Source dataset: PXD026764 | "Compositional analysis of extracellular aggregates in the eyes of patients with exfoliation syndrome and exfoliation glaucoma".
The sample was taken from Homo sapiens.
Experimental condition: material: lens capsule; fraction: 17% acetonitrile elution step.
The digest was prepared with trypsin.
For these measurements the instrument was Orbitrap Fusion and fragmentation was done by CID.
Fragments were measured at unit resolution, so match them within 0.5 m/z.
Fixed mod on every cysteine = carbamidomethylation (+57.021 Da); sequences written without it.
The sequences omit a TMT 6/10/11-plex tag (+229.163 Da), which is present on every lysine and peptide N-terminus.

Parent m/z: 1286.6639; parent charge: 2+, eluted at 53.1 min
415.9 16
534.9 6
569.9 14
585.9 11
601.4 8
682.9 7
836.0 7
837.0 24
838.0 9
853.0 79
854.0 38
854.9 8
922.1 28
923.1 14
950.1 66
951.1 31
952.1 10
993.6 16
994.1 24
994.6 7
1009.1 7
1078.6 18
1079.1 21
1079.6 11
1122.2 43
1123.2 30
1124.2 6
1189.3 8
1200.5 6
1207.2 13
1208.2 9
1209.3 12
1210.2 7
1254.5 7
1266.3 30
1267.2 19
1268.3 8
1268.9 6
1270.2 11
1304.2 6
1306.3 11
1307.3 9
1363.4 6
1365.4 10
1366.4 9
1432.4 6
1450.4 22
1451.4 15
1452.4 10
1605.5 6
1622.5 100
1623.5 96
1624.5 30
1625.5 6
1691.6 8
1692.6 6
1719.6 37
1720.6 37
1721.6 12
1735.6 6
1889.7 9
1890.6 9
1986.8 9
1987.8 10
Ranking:
  GEP[+15.9949]GPPGLP[+15.9949]GSVGSP[+15.9949]GVP[+15.9949]GIGPP[+15.9949]GAR, probability 50%
  GEPGPP[+15.9949]GLP[+15.9949]GSVGSP[+15.9949]GVPGIGP[+15.9949]P[+15.9949]GAR, probability 5%
  GEPGPP[+15.9949]GLP[+15.9949]GSVGSP[+15.9949]GVP[+15.9949]GIGPP[+15.9949]GAR, probability 5%
  GEP[+15.9949]GPPGLP[+15.9949]GSVGSP[+15.9949]GVP[+15.9949]GIGP[+15.9949]PGAR, probability 5%
  something else, probability 35%
Fragment annotation (top candidate):
ion	m/z
y4 or b2	415.9
y6	569.9
b4	585.9
y9-NH3	836.0
b7	837.0
b7 isotope	838.0
y9	853.0
y9 isotope	854.0
a8	922.1
b8	950.1
b8 isotope	951.1
y22++	994.1
y11	1009.1
y24++	1078.6
y12	1122.2
y12 isotope	1123.2
b11-H2O	1189.3
b11	1207.2
b11 isotope	1208.2
y13	1209.3
y13 isotope	1210.2
y14	1266.3
y14 isotope	1267.2
b12	1306.3
b12 isotope	1307.3
b13	1363.4
y15	1365.4
y15 isotope	1366.4
b14-H2O	1432.4
b14	1450.4
b14 isotope	1451.4
y16	1452.4
y18-NH3	1605.5
y18	1622.5
y18 isotope	1623.5
b17	1719.6
b17 isotope	1720.6
y19	1735.6
y21	1889.7
y21 isotope	1890.6
y22	1986.8
y22 isotope	1987.8